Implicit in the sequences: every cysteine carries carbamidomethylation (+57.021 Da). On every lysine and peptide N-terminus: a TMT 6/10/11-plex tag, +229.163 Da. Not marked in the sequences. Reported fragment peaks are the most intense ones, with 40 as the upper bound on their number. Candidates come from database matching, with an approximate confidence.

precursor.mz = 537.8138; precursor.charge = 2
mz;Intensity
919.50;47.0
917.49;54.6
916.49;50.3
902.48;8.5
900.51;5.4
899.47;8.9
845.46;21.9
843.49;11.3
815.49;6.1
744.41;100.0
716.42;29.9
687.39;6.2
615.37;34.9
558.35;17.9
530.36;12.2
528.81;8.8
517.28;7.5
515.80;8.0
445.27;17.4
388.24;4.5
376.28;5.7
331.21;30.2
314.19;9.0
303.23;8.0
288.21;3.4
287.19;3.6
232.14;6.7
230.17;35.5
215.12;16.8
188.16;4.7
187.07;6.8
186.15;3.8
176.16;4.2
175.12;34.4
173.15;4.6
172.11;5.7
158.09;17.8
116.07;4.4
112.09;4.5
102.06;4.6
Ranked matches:
1. TGGLGEVGR - 0.99
Elemental formula: C42[13C]4H80N13[15N]O15; Calculated monoisotopic mass: 1073.6032 Da; Error: +9.1 ppm; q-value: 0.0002; Precursor neutral mass: 1073.613 Da
Peak identities:
b6: 744.41
cleaved tag: 230.17
b5: 615.37
y1: 175.12
y3: 331.21
a6: 716.42
b4: 558.35
y1-NH3: 158.09
b3: 445.27
y2-NH3: 215.12
a4: 530.36
b7: 843.49
y3-NH3: 314.19
precursor-H2O 2+: 528.81
a1: 303.23
y5: 517.28
int. GE: 187.07
y2: 232.14
y7: 687.39
a7: 815.49
b8: 900.51
imm. E: 102.06
imm. R-NH3: 112.09
b2: 388.24

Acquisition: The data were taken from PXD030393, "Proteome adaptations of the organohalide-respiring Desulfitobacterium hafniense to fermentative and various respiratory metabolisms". The sample analysed here came from Desulfitobacterium hafniense DCB-2. Sample conditions: strain: DCB-2; material: cells; extract: OFF-Gel peptide fraction; fraction: 07. The proteins had been digested by trypsin. For these measurements the instrument was Orbitrap Fusion Lumos and fragmentation was done by HCD.